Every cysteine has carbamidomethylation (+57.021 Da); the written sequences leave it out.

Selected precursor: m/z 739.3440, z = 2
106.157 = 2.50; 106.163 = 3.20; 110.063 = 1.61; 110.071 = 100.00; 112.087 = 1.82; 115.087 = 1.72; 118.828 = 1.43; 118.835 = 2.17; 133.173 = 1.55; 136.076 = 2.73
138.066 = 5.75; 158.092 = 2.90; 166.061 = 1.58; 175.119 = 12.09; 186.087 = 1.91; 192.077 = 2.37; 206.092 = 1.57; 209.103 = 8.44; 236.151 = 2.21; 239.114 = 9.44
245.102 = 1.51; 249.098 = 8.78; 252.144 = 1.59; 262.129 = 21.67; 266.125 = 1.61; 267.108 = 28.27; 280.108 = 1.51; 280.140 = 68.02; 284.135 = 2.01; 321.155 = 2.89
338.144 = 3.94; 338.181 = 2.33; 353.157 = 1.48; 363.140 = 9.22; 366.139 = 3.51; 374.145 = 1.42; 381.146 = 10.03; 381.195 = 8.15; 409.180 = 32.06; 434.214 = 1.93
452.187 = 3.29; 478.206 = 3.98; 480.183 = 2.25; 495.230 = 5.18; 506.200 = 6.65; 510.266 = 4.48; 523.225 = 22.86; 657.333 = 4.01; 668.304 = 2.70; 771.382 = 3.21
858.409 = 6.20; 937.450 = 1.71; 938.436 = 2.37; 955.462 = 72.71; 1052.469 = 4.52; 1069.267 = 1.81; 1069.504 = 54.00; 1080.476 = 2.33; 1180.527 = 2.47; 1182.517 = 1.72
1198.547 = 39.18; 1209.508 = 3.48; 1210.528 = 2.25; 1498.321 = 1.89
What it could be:
* AAHENPSNFTAYR: 99%
Modifications: none | Calculated monoisotopic mass: 1476.6746 Da | Precursor error: -0.8 ppm | Intensity explained: 86% | Bonds covered: 10 of 12 | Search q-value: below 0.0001 | Protein: Uncharacterized protein (LtaPh_0801200, A0A640KAH6) | Protein positions: 91-103 | Taxon: Leishmania tarentolae | Measured neutral mass: 1476.673 Da | Residues whose order the peaks leave open: T10-A11
Marked peaks: H immonium at 110.071, R-NH3 immonium at 112.087, a2 at 115.087, Y immonium at 136.076, y1-NH3 at 158.092, y1 at 175.119, AH internal at 209.103, HE-CO internal at 239.114, HE-H2O internal at 249.098, a3 at 252.144, b3-H2O at 262.129, HE internal at 267.108, b3 at 280.140, y2-NH3 at 321.155, AHE internal at 338.144, y2 at 338.181, b4 at 409.180, AHEN internal at 452.187, HENP internal at 478.206, a5 at 495.230, b5-NH3 at 506.200, y4 at 510.266, b5 at 523.225, y5 at 657.333, y11²⁺ at 668.304, y6 at 771.382, y7 at 858.409, y8-H2O at 937.450, y8-NH3 at 938.436, y8 at 955.462, y9-NH3 at 1052.469, y9 at 1069.504, y10-H2O at 1180.527, y10 at 1198.547

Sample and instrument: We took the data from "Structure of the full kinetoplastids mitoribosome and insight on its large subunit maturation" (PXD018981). The study's record names Leishmania tarentolae and Trypanosoma cruzi cruzi. Protein digestion was performed with trypsin. Acquisition details: instrument Q Exactive, fragmentation HCD.